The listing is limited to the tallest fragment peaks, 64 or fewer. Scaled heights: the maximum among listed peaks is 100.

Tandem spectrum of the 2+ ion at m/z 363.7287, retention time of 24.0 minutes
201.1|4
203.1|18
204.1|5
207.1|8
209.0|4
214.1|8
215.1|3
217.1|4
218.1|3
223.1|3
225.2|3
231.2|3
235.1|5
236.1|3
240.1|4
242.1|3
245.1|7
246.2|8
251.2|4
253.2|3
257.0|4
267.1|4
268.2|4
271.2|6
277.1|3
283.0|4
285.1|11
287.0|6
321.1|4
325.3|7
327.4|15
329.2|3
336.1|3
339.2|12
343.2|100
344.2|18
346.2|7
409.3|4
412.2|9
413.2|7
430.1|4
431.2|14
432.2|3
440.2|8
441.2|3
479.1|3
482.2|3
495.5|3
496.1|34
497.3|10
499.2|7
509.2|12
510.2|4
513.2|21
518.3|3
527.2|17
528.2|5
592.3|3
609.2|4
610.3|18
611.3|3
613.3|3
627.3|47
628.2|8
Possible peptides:
* VNGIPVK: 0.95
Error: -1.0 ppm
Backbone bonds with an ion: 5 of 6
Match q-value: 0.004
Source protein: Cell division topological determinant MinJ (minJ, O34375)
Peak annotations:
m/z 343.2: y3
m/z 627.3: y6
m/z 513.2: y5
m/z 610.3: y6-NH3
m/z 214.1: b2
m/z 246.2: y2
m/z 628.2: y6 isotope
m/z 271.2: b3
m/z 611.3: y6-NH3 isotope
m/z 253.2: b3-H2O

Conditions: Sample source (organism): Bacillus subtilis subsp. subtilis NCIB 3610 = ATCC 6051 = DSM 10. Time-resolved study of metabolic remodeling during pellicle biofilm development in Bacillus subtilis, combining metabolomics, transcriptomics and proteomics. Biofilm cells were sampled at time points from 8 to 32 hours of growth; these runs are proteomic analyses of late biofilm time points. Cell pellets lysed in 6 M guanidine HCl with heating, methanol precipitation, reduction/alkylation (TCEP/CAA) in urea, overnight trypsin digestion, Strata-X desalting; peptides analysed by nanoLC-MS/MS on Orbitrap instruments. Sample details: strain: NCIB 3610; material: pellicle biofilm cells; time: 32 h. Protein digestion was performed with trypsin. Fragmentation was carried out by HCD. Low-resolution MS/MS; allow 0.5 m/z on fragment masses.